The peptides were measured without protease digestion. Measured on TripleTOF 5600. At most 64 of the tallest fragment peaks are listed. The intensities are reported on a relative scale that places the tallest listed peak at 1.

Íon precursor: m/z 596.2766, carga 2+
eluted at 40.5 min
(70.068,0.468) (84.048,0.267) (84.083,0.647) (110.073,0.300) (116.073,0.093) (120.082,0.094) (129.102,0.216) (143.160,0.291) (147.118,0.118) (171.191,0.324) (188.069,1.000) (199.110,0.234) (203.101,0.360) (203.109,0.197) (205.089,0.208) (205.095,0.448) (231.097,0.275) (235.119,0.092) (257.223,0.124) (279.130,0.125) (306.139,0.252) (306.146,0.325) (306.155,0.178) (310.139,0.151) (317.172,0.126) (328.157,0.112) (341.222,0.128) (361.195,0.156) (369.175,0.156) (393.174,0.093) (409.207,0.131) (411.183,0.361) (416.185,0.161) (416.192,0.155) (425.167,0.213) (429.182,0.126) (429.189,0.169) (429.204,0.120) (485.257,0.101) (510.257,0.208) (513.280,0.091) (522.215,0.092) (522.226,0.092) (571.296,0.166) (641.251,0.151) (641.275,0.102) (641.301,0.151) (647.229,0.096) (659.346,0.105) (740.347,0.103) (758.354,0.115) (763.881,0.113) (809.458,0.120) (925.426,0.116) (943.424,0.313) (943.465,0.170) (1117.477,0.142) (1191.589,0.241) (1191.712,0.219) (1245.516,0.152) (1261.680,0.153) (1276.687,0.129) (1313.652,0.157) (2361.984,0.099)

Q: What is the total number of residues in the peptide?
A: The peptide has 10 residues.

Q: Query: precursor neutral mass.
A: In daltons, 1190.539, from (m/z − 1.00728) × 2.

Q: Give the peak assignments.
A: y(1) +W (205.095) | y(2) +T (306.146) | b(2) +TE (231.097) | b(4) +PT (429.204) | b(7) +ETV (758.354) | y(3)-H2O (416.192) | y(8)-H2O (943.465) | b(3)-H2O (310.139) | b(4)-H2O (411.183) | b(6)-H2O (641.275) | b(7)-H2O (740.347) | a(2) (203.101) | imm P (70.068)

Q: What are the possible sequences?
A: TEPTETVQTW
Match confidence: firm

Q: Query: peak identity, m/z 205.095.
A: The signal at m/z 205.095 corresponds to y(1), namely the last residue (W), charge 1+.

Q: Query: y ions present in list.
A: y1 and y2.

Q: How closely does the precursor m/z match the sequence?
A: The error is -5.8 ppm relative to the theoretical m/z of 596.2800.

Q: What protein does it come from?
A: Golgi phosphoprotein 3-like (GOLPH3L, Q9H4A5), residues 129 to 138.